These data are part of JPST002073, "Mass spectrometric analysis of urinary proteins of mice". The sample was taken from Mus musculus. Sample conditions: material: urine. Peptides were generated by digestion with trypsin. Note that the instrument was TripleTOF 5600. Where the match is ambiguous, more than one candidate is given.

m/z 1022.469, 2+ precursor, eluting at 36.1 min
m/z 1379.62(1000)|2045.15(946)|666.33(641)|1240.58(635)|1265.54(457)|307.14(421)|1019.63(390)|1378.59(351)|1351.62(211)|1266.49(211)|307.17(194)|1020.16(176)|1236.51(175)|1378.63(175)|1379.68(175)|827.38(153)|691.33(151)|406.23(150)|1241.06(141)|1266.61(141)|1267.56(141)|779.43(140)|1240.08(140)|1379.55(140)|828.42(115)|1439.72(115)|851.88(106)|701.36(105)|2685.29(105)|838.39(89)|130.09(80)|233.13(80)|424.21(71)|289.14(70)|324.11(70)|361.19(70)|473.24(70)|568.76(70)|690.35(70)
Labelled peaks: 307.14 = y2; 666.33 = y5; 779.43 = y6; 1265.54 = b9; 1378.63 = b10; 289.14 = y2-18
Candidates:
1. WRENYC[Carbamidomethyl]NLELPYVC[Carbamidomethyl]K: 0.60
Precursor neutral mass: 2042.923 Da